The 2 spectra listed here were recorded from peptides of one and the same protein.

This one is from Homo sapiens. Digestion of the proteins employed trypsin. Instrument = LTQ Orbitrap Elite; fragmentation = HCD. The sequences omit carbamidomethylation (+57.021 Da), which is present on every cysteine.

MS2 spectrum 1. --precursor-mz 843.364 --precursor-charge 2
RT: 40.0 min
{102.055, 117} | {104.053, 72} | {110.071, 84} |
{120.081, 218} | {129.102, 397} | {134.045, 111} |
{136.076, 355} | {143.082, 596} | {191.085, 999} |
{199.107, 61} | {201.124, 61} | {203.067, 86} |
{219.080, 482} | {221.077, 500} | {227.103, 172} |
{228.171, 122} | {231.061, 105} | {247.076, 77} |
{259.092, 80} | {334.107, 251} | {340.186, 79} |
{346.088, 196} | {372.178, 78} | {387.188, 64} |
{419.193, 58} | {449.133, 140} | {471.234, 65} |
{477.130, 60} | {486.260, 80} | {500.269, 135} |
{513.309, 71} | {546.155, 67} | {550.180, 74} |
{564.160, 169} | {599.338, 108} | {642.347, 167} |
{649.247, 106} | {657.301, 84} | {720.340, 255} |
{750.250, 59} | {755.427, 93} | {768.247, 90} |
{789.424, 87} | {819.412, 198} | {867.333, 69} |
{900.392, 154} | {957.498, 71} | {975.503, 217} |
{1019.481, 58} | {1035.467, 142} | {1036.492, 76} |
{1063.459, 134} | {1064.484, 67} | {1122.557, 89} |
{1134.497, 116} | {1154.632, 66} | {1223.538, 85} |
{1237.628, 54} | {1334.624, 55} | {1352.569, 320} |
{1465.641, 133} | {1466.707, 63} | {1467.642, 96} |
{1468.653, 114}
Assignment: SMDDDFGVVKEEISD
Conf.: confident, 99%
Also possible: none
Assignments:
{102.055, 117} [imm. E] | {104.053, 72} [imm. M] | {110.071, 84} [unassigned] |
{120.081, 218} [imm. F] | {129.102, 397} [unassigned] | {134.045, 111} [y1] |
{136.076, 355} [unassigned] | {143.082, 596} [unassigned] | {191.085, 999} [a2] |
{199.107, 61} [unassigned] | {201.124, 61} [int(IS)] | {203.067, 86} [y2-H2O] |
{219.080, 482} [b2] | {221.077, 500} [y2] | {227.103, 172} [unassigned] |
{228.171, 122} [int(VK)] | {231.061, 105} [int(DD)] | {247.076, 77} [int(MD)] |
{259.092, 80} [int(EE)] | {334.107, 251} [b3] | {340.186, 79} [unassigned] |
{346.088, 196} [int(DDD)] | {372.178, 78} [int(EEI)] | {387.188, 64} [int(KEE)] |
{419.193, 58} [int(DFGV)] | {449.133, 140} [b4] | {471.234, 65} [unassigned] |
{477.130, 60} [int(MDDD)] | {486.260, 80} [unassigned] | {500.269, 135} [int(KEEI)] |
{513.309, 71} [unassigned] | {546.155, 67} [b5-H2O] | {550.180, 74} [unassigned] |
{564.160, 169} [b5] | {599.338, 108} [unassigned] | {642.347, 167} [unassigned] |
{649.247, 106} [unassigned] | {657.301, 84} [unassigned] | {720.340, 255} [y6] |
{750.250, 59} [b7-H2O] | {755.427, 93} [unassigned] | {768.247, 90} [b7] |
{789.424, 87} [unassigned] | {819.412, 198} [y7] | {867.333, 69} [b8] |
{900.392, 154} [unassigned] | {957.498, 71} [y9-H2O] | {975.503, 217} [y9] |
{1019.481, 58} [unassigned] | {1035.467, 142} [unassigned] | {1036.492, 76} [unassigned] |
{1063.459, 134} [unassigned] | {1064.484, 67} [unassigned] | {1122.557, 89} [y10] |
{1134.497, 116} [unassigned] | {1154.632, 66} [unassigned] | {1223.538, 85} [b11] |
{1237.628, 54} [unassigned] | {1334.624, 55} [y12-H2O] | {1352.569, 320} [b12] |
{1465.641, 133} [b13] | {1466.707, 63} [unassigned] | {1467.642, 96} [y13] |
{1468.653, 114} [y13 isotope]

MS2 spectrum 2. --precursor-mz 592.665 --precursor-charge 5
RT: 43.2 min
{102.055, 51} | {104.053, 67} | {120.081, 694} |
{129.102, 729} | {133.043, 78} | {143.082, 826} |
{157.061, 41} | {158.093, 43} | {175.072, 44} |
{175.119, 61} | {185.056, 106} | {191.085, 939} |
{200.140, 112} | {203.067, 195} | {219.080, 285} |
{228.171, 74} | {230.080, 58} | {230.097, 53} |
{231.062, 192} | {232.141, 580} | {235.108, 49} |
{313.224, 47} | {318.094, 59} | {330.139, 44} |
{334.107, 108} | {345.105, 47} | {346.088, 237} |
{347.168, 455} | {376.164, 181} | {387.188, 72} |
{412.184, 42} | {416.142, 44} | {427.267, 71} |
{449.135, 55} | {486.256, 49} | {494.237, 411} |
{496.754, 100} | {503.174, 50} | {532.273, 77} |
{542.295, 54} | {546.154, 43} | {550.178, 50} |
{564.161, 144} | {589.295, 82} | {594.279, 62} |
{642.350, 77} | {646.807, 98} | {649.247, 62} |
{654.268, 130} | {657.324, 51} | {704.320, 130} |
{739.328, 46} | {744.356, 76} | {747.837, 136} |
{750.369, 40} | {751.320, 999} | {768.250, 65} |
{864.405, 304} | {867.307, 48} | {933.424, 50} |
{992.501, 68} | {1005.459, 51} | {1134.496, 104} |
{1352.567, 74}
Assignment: SMDDDFGVVKEEISDDNAKLPCFN[Deamidated]GR
Conf.: confident, 99%
Also possible: none
Assignments:
{102.055, 51} [imm. E] | {104.053, 67} [imm. M] | {120.081, 694} [imm. F] |
{129.102, 729} [unassigned] | {133.043, 78} [imm. C(cam)] | {143.082, 826} [unassigned] |
{157.061, 41} [unassigned] | {158.093, 43} [y1-NH3] | {175.072, 44} [int(SD-CO)] |
{175.119, 61} [y1] | {185.056, 106} [int(SD-H2O)] | {191.085, 939} [a2] |
{200.140, 112} [int(AK)] | {203.067, 195} [int(SD)] | {219.080, 285} [b2] |
{228.171, 74} [int(VK)] | {230.080, 58} [unassigned] | {230.097, 53} [unassigned] |
{231.062, 192} [int(DD)] | {232.141, 580} [y2] | {235.108, 49} [unassigned] |
{313.224, 47} [int(AKL)] | {318.094, 59} [int(SDD)] | {330.139, 44} [y3-NH3] |
{334.107, 108} [b3] | {345.105, 47} [int(DDN)] | {346.088, 237} [int(DDD)] |
{347.168, 455} [y3] | {376.164, 181} [y6^2+] | {387.188, 72} [int(KEE)] |
{412.184, 42} [unassigned] | {416.142, 44} [int(DDNA)] | {427.267, 71} [int(NAKL)] |
{449.135, 55} [b4] | {486.256, 49} [int(VKEE)] | {494.237, 411} [y4] |
{496.754, 100} [y8^2+] | {503.174, 50} [unassigned] | {532.273, 77} [y9^2+] |
{542.295, 54} [unassigned] | {546.154, 43} [b5-H2O] | {550.178, 50} [unassigned] |
{564.161, 144} [b5] | {589.295, 82} [y10^2+] | {594.279, 62} [unassigned] |
{642.350, 77} [unassigned] | {646.807, 98} [y11^2+] | {649.247, 62} [unassigned] |
{654.268, 130} [y5] | {657.324, 51} [unassigned] | {704.320, 130} [y12^2+] |
{739.328, 46} [y13-NH3^2+] | {744.356, 76} [unassigned] | {747.837, 136} [y13^2+] |
{750.369, 40} [y20^3+] | {751.320, 999} [y6] | {768.250, 65} [b7] |
{864.405, 304} [y7] | {867.307, 48} [unassigned] | {933.424, 50} [y16^2+] |
{992.501, 68} [y8] | {1005.459, 51} [unassigned] | {1134.496, 104} [unassigned] |
{1352.567, 74} [b12]

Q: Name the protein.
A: Segment polarity protein dishevelled homolog DVL-3 (DVL3, Q92997).

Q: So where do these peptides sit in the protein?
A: SMDDDFGVVKEEISD (48-62), SMDDDFGVVKEEISDDNAKLPCFNGR (48-73).

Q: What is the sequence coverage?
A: 26 of the 716 residues, or 4%.